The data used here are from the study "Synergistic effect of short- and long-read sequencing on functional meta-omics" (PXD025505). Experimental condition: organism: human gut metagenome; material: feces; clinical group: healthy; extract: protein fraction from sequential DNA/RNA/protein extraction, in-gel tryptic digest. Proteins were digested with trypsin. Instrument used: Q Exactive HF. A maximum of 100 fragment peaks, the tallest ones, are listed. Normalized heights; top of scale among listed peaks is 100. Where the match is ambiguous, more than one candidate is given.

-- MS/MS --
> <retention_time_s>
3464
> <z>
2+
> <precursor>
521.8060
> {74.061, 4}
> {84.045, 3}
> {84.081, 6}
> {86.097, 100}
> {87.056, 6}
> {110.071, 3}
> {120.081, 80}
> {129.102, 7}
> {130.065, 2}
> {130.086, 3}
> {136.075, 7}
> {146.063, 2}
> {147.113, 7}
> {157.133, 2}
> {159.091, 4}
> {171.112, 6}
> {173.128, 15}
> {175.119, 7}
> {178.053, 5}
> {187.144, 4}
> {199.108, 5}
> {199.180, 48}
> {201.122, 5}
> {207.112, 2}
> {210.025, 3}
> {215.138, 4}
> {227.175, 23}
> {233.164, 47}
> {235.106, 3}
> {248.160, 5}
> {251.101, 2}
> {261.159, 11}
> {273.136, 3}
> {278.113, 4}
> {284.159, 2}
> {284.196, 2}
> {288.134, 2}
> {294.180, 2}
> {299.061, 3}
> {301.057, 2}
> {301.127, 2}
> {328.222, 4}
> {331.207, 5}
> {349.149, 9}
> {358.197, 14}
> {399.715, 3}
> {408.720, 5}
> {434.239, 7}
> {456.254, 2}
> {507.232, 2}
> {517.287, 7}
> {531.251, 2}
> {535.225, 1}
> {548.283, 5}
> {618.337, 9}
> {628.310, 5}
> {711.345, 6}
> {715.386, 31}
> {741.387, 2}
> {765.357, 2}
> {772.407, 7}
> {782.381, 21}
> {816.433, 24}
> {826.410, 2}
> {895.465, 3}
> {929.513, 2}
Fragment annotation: 175.119 [y1 +R], 331.207 [y3 +GV], 517.287 [y4 +W], 618.337 [y5 +T], 715.386 [y6 +P], 358.197 [y6(2+)], 816.433 [y7 +T], 408.720 [y7(2+)], 929.513 [y8 +I], 227.175 [b2 +LI], 328.222 [b3 +T], 399.715 [y7-H2O(2+)], 456.254 [y8-H2O(2+)], 199.180 [a2], 171.112 [int TP-CO], 187.144 [int IT-CO], 199.108 [int TP], 215.138 [int IT], 288.134 [int TW], 74.061 [imm. T], 86.097 [imm. L/I], 159.091 [imm. W]
Candidate: LITPTWGVR
Probability: 99%
Alternatives: none found
Modifications: none; Elemental formula: C49H79N13O12; Precursor mass error: +0.3 ppm; Intensity explained: 50%; Backbone bonds with an ion: 7 of 8; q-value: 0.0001; Residues the ladder does not order: G7-V8